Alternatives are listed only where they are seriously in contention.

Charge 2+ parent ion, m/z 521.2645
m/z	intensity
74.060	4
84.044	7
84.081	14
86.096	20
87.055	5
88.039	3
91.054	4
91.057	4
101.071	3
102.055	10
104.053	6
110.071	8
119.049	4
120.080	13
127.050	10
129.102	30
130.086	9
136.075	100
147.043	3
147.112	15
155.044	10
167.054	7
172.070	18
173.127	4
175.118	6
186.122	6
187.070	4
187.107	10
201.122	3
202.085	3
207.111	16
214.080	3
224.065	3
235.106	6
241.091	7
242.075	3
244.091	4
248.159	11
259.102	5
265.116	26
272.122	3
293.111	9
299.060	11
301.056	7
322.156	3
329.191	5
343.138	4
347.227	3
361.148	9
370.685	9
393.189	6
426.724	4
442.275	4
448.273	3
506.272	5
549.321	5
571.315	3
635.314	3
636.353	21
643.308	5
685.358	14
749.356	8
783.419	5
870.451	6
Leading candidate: GNSFSTTVTK
Est. probability: 0.99
Chemical formula: C44H72N12O17; Theoretical neutral mass: 1040.5138 Da; Mass error: +0.6 ppm; Share of listed intensity explained: 33%; Backbone bonds with an ion: 8 of 9; Protein: Phenylalanine--tRNA ligase alpha subunit (FARSA, A0A671Y4H1); Organism: Sparus aurata; Neutral mass: 1040.514 Da; Stretches of unproven order: G1-N2
Peak assignments: 147.112 is y1+; 248.159 is y2+; 347.227 is y3+; 448.273 is y4+; 549.321 is y5+; 636.353 is y6+; 783.419 is y7+; 870.451 is y8+; 172.070 is b2+; 259.102 is b3+; 129.102 is y1-H2O+; 130.086 is y1-NH3+; 426.724 is y8-H2O++; 155.044 is b2-NH3+; 241.091 is b3-H2O+; 242.075 is b3-NH3+; 74.060 is immonium T; 84.081 is immonium K-NH3; 87.055 is immonium N; 120.080 is immonium F

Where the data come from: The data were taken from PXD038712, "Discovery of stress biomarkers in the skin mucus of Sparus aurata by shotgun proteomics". organism=Sparus aurata. The sample: material: skin mucus; treatment: repeated net-handling. The protease here was trypsin. These spectra were measured on Q Exactive.